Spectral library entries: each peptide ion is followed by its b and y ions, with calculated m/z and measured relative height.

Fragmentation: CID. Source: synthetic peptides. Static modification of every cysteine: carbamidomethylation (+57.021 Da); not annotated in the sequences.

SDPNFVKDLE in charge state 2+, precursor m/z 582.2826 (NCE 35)
[481.253, 999](y8 2+) [504.266, 60](y4) [508.756, 60](b9 2+) [561.230, 60](b5) [603.335, 70](y5) [660.299, 50](b6) [750.403, 40](y6) [864.446, 20](y7) [903.421, 20](b8) [961.499, 50](y8)
[1016.505, 90](b9)

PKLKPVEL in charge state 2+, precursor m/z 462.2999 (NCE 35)
[132.102, 10](y1) [226.155, 370](b2) [261.145, 90](y2) [293.184, 20](y5 2+) [332.231, 50](b6 2+) [339.239, 220](b3) [360.213, 10](y3) [396.753, 999](b7 2+) [413.773, 170](y7 2+) [457.266, 80](y4)
[467.334, 70](b4) [564.387, 10](b5) [585.361, 180](y5) [663.455, 280](b6) [698.445, 859](y6) [792.498, 250](b7) [826.540, 70](y7)

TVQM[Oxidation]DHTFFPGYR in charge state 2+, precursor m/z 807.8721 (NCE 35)
[329.182, 40](b3) [338.182, 20](y2) [395.204, 40](y3) [476.217, 30](b4) [488.713, 10](b8 2+) [492.257, 999](y4) [512.754, 30](y8 2+) [591.244, 50](b5) [639.325, 460](y5) [643.785, 80](y10 2+)
[707.814, 290](y11 2+) [720.816, 20](b12 2+) [728.303, 150](b6) [757.348, 90](y12 2+) [786.393, 440](y6) [829.351, 100](b7) [887.441, 350](y7) [976.419, 210](b8) [1024.500, 340](y8) [1123.488, 589](b9)
[1139.527, 180](y9) [1220.541, 10](b10) [1286.562, 70](y10) [1414.621, 40](y11) [1440.625, 70](b12)

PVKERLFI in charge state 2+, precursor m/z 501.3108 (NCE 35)
[197.128, 200](b2) [279.170, 80](y2) [325.223, 40](b3) [339.203, 10](y5 2+) [362.229, 30](b6 2+) [392.254, 20](y3) [403.250, 500](y6 2+) [435.763, 889](b7 2+) [452.784, 250](y7 2+) [454.266, 60](b4)
[548.355, 130](y4) [610.367, 50](b5) [677.398, 450](y5) [723.451, 130](b6) [805.493, 999](y6) [870.520, 70](b7) [904.561, 100](y7)

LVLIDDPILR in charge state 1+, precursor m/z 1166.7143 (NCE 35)
[498.340, 999](y4) [554.355, 10](b5) [613.367, 190](y5) [766.435, 10](b7) [879.519, 30](b8)

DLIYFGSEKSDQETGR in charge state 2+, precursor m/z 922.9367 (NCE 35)
[333.188, 120](y3) [342.202, 160](b3) [460.725, 30](y8 2+) [462.231, 50](y4) [505.266, 70](b4) [568.763, 30](y10 2+) [590.289, 609](y5) [597.273, 130](y11 2+) [652.334, 50](b5) [670.807, 420](y12 2+)
[705.316, 160](y6) [709.356, 30](b6) [752.339, 979](y13 2+) [792.348, 619](y7) [796.388, 30](b7) [808.881, 430](y14 2+) [865.423, 500](y15 2+) [1049.486, 180](y9) [1053.525, 20](b9) [1136.518, 270](y10)
[1140.557, 70](b10) [1193.539, 999](y11) [1255.584, 340](b11) [1340.608, 539](y12) [1383.643, 20](b12) [1503.671, 280](y13) [1512.685, 40](b13) [1616.755, 20](y14)

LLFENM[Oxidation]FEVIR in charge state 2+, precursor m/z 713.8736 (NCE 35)
[227.175, 60](b2) [288.203, 100](y2) [374.244, 50](b3) [387.271, 130](y3) [462.734, 40](y7 2+) [503.286, 80](b4) [516.314, 100](y4) [527.255, 30](y8 2+) [600.790, 999](y9 2+) [617.329, 60](b5)
[657.332, 120](y10 2+) [663.382, 170](y5) [764.365, 30](b6) [810.418, 70](y6) [911.433, 60](b7) [924.461, 310](y7) [1040.476, 60](b8) [1053.503, 220](y8) [1139.544, 50](b9) [1200.572, 260](y9)
[1252.628, 80](b10)

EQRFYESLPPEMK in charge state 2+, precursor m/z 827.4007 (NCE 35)
[278.153, 48](y2) [357.696, 12](y6 2+) [407.196, 24](y3) [427.196, 24](b6 2+) [470.712, 12](b7 2+) [504.249, 96](y4) [527.254, 12](b8 2+) [547.265, 24](y9 2+) [561.278, 12](b4) [575.780, 12](b9 2+)
[601.301, 903](y5) [624.306, 24](b10 2+) [688.828, 48](b11 2+) [698.850, 72](y11 2+) [714.385, 84](y6) [724.341, 60](b5) [754.348, 156](b12 2+) [762.879, 421](y12 2+) [801.417, 84](y7) [853.384, 120](b6)
[930.460, 36](y8) [940.416, 84](b7) [1053.500, 999](b8) [1093.523, 24](y9) [1150.553, 72](b9) [1240.592, 36](y10) [1247.605, 24](b10) [1376.648, 169](b11) [1507.689, 72](b12)

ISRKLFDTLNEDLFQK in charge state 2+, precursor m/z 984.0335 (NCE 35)
[357.224, 30](b3) [422.240, 90](y3) [485.319, 40](b4) [535.324, 320](y4) [537.819, 20](b9 2+) [594.840, 20](b10 2+) [598.404, 60](b5) [650.351, 120](y5) [659.362, 30](b11 2+) [685.335, 20](y11 2+)
[716.875, 140](b12 2+) [741.877, 10](y12 2+) [745.472, 150](b6) [773.417, 90](b13 2+) [779.393, 80](y6) [805.925, 30](y13 2+) [846.951, 150](b14 2+) [860.499, 999](b7) [883.975, 80](y14 2+) [893.436, 170](y7)
[910.981, 529](b15 2+) [927.491, 70](y15 2+) [961.547, 200](b8) [1006.520, 60](y8) [1074.631, 150](b9) [1107.568, 719](y9) [1188.674, 100](b10) [1222.595, 110](y10) [1317.716, 200](b11) [1369.663, 70](y11)
[1432.743, 659](b12) [1482.747, 50](y12) [1545.827, 200](b13) [1610.842, 50](y13) [1692.896, 230](b14) [1820.954, 20](b15)

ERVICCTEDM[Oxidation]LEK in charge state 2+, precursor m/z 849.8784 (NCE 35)
[498.303, 20](b4) [536.275, 50](y4) [651.302, 20](y5) [655.762, 10](b10 2+) [658.334, 10](b5) [776.826, 10](b12 2+) [785.357, 80](y12 2+) [818.365, 999](b6) [1048.455, 30](b8) [1163.482, 120](b9)
[1201.453, 10](y9) [1423.601, 20](b11) [1552.644, 40](b12)

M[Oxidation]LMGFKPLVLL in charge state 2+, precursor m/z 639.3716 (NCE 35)
[245.186, 330](y2) [261.127, 10](b2) [344.254, 20](y3) [392.167, 70](b3) [411.206, 10](b7 2+) [449.189, 20](b4) [467.748, 20](b8 2+) [509.312, 50](y9 2+) [517.282, 390](b9 2+) [554.391, 160](y5)
[565.854, 60](y10 2+) [573.824, 919](b10 2+) [596.257, 480](b5) [682.486, 120](y6) [724.352, 80](b6) [829.555, 40](y7) [886.576, 250](y8) [934.489, 70](b8) [1017.617, 20](y9) [1033.557, 999](b9)
[1146.641, 100](b10)

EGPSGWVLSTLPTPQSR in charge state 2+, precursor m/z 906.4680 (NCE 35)
[371.156, 34](b4) [428.178, 34](b5) [487.262, 203](y4) [550.309, 17](y10 2+) [588.310, 68](y5) [599.843, 17](y11 2+) [614.257, 51](b6) [685.363, 999](y6) [692.883, 34](y12 2+) [713.325, 119](b7)
[721.394, 51](y13 2+) [764.910, 51](y14 2+) [798.447, 372](y7) [813.436, 119](y15 2+) [826.409, 186](b8) [841.947, 203](y16 2+) [899.495, 186](y8) [913.441, 34](b9) [986.527, 390](y9) [1014.489, 68](b10)
[1099.611, 356](y10) [1127.573, 254](b11) [1198.679, 220](y11) [1224.626, 34](b12) [1325.674, 85](b13) [1384.758, 68](y12) [1441.780, 34](y13) [1637.817, 17](b16) [1682.886, 17](y16)

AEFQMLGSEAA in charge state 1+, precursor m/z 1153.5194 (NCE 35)
[547.272, 60](y6) [607.254, 50](b5) [678.313, 60](y7) [720.339, 210](b6) [777.360, 110](b7) [806.371, 20](y8) [864.392, 160](b8) [953.440, 70](y9) [993.435, 669](b9) [1064.472, 999](b10)